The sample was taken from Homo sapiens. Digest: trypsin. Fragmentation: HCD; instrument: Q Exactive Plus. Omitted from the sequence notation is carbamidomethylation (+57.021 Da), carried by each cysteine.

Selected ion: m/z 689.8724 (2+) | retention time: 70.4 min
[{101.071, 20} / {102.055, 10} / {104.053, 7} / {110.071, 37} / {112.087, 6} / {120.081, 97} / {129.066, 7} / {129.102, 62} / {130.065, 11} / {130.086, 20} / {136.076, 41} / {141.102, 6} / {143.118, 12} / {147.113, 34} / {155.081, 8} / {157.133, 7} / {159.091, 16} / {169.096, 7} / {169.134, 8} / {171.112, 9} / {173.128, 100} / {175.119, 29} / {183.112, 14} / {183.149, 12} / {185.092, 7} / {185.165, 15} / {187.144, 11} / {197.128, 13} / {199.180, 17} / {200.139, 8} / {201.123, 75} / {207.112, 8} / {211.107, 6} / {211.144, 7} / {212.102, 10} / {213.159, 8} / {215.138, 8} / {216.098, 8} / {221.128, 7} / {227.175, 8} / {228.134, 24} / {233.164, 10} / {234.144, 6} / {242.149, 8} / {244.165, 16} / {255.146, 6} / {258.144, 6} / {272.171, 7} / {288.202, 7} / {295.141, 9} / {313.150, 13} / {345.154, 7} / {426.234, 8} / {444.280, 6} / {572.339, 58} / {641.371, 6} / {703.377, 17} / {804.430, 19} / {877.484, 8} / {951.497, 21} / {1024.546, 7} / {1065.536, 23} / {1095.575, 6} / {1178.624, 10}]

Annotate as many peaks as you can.
y1: 147.113
y5: 572.339
y6: 703.377
y7: 804.430
y8: 951.497
y9: 1065.536
y10: 1178.624
b2: 201.123
y1-H2O: 129.102
y1-NH3: 130.086
b2-H2O: 183.112
a2: 173.128
internal VI-CO: 185.165
internal TI-CO: 187.144
internal TI-H2O: 197.128
internal IN-CO: 200.139
internal PN: 212.102
internal VI: 213.159
internal TI: 215.138
internal NT: 216.098
internal IN: 228.134
internal PNT-H2O: 295.141
internal PNT: 313.150
internal PNTI: 426.234
M immonium: 104.053
F immonium: 120.081

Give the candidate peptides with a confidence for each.
TVINFTMPNTIK - 99%